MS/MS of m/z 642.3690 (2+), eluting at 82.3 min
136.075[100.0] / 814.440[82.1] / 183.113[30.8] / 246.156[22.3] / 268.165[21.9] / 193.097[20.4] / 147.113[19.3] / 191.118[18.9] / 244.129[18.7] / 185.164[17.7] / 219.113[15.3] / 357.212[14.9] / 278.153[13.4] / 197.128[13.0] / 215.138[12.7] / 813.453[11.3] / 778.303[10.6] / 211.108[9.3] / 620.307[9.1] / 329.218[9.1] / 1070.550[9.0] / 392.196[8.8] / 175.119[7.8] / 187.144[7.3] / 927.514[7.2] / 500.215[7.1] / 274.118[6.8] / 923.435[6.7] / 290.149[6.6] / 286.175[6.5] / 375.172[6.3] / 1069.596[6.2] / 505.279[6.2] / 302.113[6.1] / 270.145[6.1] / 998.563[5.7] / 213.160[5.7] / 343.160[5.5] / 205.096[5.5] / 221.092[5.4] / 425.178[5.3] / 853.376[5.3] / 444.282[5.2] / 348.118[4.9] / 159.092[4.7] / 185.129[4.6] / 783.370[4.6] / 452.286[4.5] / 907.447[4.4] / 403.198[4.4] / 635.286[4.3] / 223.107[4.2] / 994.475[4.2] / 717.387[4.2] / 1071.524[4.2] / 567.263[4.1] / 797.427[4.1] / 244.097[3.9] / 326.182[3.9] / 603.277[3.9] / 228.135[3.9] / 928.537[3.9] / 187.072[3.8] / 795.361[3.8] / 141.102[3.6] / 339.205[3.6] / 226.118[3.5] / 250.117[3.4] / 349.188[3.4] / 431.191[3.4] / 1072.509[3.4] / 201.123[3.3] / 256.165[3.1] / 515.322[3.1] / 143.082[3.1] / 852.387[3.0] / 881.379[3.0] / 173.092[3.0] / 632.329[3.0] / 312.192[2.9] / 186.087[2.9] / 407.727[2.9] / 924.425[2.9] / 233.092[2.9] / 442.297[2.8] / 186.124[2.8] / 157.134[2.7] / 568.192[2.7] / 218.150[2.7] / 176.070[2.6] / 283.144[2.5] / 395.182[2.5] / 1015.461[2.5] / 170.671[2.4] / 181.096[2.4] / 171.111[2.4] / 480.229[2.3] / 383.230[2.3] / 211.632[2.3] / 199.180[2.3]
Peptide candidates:
1. LTAALPTAIAN(deam)AR, probability 95%
Mass error: -0.8 ppm
Bonds covered: 7 of 12
Neutral mass: 1282.723 Da
Assigned peaks: y1 175.119, a2 187.144, b2-H2O 197.128, b2 215.138, internal TAA-H2O 226.118, internal TAA 244.129, y2 246.156, internal AAL 256.165, b3-H2O 268.165, internal PTA 270.145, b3 286.175, internal LPT 312.192, a4 329.218, b4-H2O 339.205, b4 357.212, internal ALPT 383.230, y8++ 407.727, b5-H2O 452.286, y7 717.387, y8 814.440, y10 998.563, y11 1069.596

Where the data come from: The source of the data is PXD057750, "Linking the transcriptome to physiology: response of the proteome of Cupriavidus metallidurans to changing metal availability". Source species: Cupriavidus metallidurans CH34. Sample details: medium: Tris-buffered mineral salt medium with sodium gluconate. Protease used: trypsin. How were the spectra acquired? On Orbitrap Exploris 480, using HCD.